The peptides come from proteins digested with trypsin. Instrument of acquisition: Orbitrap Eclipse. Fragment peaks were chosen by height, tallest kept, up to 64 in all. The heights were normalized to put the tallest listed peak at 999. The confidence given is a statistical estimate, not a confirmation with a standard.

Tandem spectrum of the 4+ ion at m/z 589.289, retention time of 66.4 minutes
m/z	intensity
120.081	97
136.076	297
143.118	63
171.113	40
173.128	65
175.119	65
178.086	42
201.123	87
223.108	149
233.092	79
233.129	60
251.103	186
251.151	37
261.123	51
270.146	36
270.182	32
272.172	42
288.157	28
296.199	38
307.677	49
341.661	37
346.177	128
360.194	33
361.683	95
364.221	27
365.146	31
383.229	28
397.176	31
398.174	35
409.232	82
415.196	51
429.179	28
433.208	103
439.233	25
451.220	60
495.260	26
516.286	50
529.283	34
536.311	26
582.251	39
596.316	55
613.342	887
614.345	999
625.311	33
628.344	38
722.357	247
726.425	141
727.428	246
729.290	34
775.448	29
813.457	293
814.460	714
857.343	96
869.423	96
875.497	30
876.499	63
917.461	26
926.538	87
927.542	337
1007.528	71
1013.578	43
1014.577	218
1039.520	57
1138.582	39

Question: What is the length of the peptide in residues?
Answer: The peptide is 20 residues long.

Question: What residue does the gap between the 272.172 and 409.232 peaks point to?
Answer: The residue mass of histidine (H) is 137.059, which matches the gap of 137.060.

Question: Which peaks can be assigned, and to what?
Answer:
ion	m/z
y1	175.119
y2	272.172
y3	409.232
y5	625.311
y6	722.357
y6 2+	361.683
y7	869.423
y9	1039.520
y10	1138.582
b2	251.151
b5	582.251
b6	729.290
b6 2+	365.146
b7	857.343
b7 2+	429.179
imm(F)	120.081
imm(Y)	136.076

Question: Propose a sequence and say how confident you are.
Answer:
1. IHSEDM(ox)QPYVVGLFPTDHPR	confident
Likely interfering peptide: YSLSLPNNIR (2+), giving b2 251.103, b4 451.220, y4 516.286, y5 613.342, y6 726.425, y7 813.457, y8 926.538, y9 1013.578